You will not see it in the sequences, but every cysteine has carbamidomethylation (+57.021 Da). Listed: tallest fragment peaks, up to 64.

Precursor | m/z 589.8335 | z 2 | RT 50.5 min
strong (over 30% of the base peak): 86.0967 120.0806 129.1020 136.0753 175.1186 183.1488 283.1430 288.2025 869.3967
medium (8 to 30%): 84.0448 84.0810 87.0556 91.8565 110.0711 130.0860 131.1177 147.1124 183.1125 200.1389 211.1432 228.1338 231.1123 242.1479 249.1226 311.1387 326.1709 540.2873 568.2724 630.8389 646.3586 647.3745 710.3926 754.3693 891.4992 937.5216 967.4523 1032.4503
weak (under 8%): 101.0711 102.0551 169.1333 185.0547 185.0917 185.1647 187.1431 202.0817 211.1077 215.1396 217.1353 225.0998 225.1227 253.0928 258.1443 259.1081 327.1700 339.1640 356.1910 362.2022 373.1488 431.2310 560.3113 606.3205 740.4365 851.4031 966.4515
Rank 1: IQNLGIHDIR
Estimated probability: 0.99
Other possibilities: none found
Share of listed intensity explained: 28%
Cleavages seen: 6 of 9
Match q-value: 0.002
Residues the ladder does not order: I1-Q2, G5-I6, H7-D8
Peak annotations: [(84.0448, "imm. Q-NH3"), (86.0967, "imm. L/I"), (87.0556, "imm. N"), (101.0711, "imm. Q"), (110.0711, "imm. H"), (175.1186, "y1"), (225.1227, "b2-NH3"), (242.1479, "b2"), (288.2025, "y2"), (339.1640, "b3-NH3"), (356.1910, "b3"), (540.2873, "y4"), (710.3926, "y6"), (937.5216, "y8")]

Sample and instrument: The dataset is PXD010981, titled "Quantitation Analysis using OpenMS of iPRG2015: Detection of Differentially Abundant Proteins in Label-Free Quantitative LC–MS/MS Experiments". The analysed material came from Saccharomyces cerevisiae. Benchmark study testing how statistical analysis affects the detection of differentially abundant proteins in label-free LC-MS/MS. Four samples with a constant yeast tryptic digest background were spiked with six proteins at different known amounts, and each sample was analysed in three acquisitions. This project holds the OpenMS analysis exported to mzTab. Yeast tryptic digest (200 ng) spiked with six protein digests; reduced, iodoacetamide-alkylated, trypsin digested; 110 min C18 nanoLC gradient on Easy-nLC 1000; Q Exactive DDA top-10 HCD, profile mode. Proteins were cut into peptides with trypsin. The peptide ions were fragmented by HCD; the mass spectrometer was Q Exactive.